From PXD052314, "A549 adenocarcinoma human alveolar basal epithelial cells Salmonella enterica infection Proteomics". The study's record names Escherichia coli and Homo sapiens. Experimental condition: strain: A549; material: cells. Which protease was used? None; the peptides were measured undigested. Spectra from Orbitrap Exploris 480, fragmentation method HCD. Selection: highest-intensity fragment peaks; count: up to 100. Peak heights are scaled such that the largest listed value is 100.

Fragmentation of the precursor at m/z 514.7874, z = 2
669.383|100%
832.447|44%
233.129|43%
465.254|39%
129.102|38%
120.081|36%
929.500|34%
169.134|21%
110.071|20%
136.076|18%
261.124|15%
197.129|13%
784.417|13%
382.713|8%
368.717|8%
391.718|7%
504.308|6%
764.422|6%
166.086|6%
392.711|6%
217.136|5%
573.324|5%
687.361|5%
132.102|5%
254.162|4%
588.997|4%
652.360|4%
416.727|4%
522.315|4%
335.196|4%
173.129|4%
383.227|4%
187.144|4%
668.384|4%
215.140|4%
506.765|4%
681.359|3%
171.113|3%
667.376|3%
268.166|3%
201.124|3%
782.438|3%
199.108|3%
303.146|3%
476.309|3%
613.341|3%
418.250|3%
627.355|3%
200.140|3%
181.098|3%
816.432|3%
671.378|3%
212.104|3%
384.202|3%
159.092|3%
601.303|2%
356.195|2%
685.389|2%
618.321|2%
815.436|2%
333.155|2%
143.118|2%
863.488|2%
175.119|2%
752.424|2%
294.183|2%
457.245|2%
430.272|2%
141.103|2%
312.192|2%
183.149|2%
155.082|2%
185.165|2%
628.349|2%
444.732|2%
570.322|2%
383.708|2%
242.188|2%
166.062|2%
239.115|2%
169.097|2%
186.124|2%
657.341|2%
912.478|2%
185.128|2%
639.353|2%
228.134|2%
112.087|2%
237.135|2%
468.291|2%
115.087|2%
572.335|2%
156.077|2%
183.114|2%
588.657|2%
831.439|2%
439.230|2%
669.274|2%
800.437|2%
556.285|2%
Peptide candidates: {"VPYPRIHF": 0.99}
Elemental formula: C51H73N13O10
Matched intensity: 63%
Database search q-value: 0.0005
Residues the ladder does not order: none
Labelled peaks:
y1 166.086
y2 303.146
y4 572.335
y5 669.383
y5++ 335.196
y6 832.447
y6++ 416.727
y7 929.500
y7++ 465.254
b2 197.129
b4 457.245
b5 613.341
b7 863.488
y5-NH3 652.360
y7-NH3 912.478
b4-H2O 439.230
a2 169.134
int PY-CO 233.129
int PR 254.162
int PY 261.124
int PRIH 504.308
int PYPRIH 764.422
imm H 110.071
imm R-NH3 112.087
imm F 120.081
imm Y 136.076